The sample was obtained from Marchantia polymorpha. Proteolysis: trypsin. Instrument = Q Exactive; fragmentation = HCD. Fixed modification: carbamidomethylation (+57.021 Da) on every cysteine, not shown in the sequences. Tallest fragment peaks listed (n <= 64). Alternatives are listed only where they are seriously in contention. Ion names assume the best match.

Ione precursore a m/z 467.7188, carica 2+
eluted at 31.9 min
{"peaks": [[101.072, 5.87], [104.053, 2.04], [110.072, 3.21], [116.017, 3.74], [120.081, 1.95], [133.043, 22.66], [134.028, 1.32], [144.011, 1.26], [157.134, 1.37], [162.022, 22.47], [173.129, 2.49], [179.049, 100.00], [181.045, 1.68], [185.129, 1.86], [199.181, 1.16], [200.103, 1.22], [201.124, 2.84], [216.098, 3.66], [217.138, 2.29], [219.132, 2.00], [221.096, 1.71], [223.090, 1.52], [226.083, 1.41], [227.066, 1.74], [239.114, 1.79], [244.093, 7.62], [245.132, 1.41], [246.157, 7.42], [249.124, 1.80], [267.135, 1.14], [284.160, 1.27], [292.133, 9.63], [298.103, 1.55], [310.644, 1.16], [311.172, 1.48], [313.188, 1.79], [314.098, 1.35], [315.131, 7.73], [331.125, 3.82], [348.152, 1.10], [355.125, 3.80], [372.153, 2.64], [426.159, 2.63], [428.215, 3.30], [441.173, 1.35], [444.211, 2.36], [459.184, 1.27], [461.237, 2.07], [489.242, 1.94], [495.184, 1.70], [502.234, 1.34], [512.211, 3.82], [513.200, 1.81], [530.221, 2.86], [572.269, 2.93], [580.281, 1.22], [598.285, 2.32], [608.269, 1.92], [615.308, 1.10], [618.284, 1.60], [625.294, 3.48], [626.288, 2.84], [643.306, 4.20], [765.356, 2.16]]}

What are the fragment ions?
179.049,y(1) +C
292.133,y(2) +L
201.124,b(2) +LS
444.211,b(4) +QD
572.269,b(5) +Q
643.306,b(6) +A
311.172,b(3)-H2O
625.294,b(6)-H2O
173.129,a(2)
615.308,a(6)
157.134,internal AL-CO
185.129,internal AL
200.103,internal QA
216.098,internal SQ
244.093,internal QD
313.188,internal QAL
315.131,internal DQA
331.125,internal SQD
372.153,internal QDQ
428.215,internal DQAL
459.184,internal SQDQ
101.072,immonium Q
133.043,immonium C(cam)

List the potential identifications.
LSQDQALC
Confidence: very strong
Alternative assignments: none found

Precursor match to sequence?
The m/z should be 467.7186 in theory, so the error is +0.5 ppm.

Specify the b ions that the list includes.
b2, b4, b5 and b6.

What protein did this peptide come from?
UspA domain-containing protein (AXG93_3817s1360, A0A176W1T9), residues 227 to 234.